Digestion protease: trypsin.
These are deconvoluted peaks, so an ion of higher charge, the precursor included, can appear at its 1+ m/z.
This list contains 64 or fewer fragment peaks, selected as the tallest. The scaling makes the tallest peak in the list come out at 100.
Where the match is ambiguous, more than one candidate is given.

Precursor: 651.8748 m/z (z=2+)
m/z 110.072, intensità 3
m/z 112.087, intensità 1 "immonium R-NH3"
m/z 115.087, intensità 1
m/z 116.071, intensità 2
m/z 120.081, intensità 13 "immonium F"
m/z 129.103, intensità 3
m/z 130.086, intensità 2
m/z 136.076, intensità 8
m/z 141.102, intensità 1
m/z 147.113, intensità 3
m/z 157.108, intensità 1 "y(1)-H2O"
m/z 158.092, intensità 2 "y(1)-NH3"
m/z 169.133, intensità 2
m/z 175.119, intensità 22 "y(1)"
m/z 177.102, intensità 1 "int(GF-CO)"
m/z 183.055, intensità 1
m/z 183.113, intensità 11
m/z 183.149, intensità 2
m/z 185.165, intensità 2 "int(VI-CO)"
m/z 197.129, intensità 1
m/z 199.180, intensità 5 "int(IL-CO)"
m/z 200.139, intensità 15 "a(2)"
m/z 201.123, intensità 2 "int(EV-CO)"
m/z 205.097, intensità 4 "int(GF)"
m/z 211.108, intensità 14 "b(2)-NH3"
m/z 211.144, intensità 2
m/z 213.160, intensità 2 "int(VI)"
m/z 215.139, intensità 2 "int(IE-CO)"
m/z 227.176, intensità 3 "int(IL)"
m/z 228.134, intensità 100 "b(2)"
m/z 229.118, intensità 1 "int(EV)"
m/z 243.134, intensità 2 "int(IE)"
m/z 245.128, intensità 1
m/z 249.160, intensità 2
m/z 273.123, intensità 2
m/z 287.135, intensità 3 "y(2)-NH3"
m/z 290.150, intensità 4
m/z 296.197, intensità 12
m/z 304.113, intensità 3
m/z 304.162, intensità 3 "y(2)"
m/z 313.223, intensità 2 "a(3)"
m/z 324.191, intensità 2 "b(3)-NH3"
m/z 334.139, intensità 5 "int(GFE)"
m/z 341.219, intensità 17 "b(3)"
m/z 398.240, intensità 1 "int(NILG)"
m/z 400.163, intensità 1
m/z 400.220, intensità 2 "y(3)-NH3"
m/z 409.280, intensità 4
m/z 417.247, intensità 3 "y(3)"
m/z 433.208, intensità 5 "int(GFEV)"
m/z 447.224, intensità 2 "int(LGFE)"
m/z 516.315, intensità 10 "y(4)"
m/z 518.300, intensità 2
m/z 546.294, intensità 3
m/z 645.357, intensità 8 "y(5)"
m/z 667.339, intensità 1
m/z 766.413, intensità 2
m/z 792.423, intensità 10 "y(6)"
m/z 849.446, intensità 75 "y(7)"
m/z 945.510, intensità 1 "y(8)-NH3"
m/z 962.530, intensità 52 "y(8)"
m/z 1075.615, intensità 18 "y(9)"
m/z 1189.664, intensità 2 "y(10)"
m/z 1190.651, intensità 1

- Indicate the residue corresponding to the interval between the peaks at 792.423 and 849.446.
  For a gap of 57.023, the match is glycine (G), with residue mass 57.021.

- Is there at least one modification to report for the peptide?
  Nope.

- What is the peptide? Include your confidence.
  LNILGFEVIER
Assignment confidence: 99%
Not ruled out: -

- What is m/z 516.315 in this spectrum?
  For m/z 516.315, the assignment is y(4): the last 4 residues (VIER), charge 1+.

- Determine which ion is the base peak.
  m/z 228.134, ion b(2), the first 2 residues (LN), charge 1+.

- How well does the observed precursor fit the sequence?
  theoretical_mz=651.8744; error=+0.5 ppm.

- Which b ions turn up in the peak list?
  b2 and b3.